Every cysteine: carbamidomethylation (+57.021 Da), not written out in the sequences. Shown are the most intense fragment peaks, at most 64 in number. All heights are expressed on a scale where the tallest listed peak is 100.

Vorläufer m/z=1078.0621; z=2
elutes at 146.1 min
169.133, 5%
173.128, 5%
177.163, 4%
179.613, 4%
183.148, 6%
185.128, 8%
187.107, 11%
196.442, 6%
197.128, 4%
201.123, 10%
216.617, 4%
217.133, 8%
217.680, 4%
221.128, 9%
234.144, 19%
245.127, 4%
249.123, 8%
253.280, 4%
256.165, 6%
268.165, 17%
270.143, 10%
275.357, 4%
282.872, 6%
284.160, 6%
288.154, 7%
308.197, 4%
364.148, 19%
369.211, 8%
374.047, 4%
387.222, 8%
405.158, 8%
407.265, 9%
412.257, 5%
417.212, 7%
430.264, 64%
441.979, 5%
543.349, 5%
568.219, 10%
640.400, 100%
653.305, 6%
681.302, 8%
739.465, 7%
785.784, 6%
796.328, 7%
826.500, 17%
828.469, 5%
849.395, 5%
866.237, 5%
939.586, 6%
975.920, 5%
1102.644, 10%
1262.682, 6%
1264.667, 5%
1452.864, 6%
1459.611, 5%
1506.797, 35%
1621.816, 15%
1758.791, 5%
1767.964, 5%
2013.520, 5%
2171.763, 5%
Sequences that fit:
1. VSVTFDPFCYLSVPLPVSK [confident]
PTMs: only the fixed ones
Elemental formula: C102H155N21O28S
Precursor mass error: +1.2 ppm
Backbone bonds with an ion: 13 of 18
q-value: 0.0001
Taxon: Sparus aurata
Measured neutral mass: 2154.110 Da
Marked peaks: 234.14 [y2 +SK] | 430.26 [y4 +PV] | 543.35 [y5 +L] | 640.40 [y6 +P] | 739.47 [y7 +V] | 826.50 [y8 +S] | 939.59 [y9 +L] | 1102.64 [y10 +Y] | 1262.68 [y11 +C] | 1506.80 [y13 +PF] | 1621.82 [y14 +D] | 187.11 [b2 +VS] | 387.22 [b4 +VT] | 412.26 [y4-H2O] | 268.17 [b3-H2O] | 369.21 [b4-H2O] | 169.13 [internal VP-CO] | 173.13 [internal VT-CO] | 197.13 [internal VP] | 201.12 [internal VT] | 217.13 [internal PF-CO] | 221.13 [internal TF-CO] | 245.13 [internal PF] | 249.12 [internal TF] | 270.14 [internal SVT-H2O] | 284.16 [internal SVP] | 288.15 [internal SVT] | 308.20 [internal PLP] | 364.15 [internal TFD] | 405.16 [internal PFC] | 407.27 [internal VPLP] | 568.22 [internal PFCY] | 681.30 [internal PFCYL]

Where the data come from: The sample was obtained from Sparus aurata. Enzymatic digestion was performed using trypsin. The instrument was Q Exactive.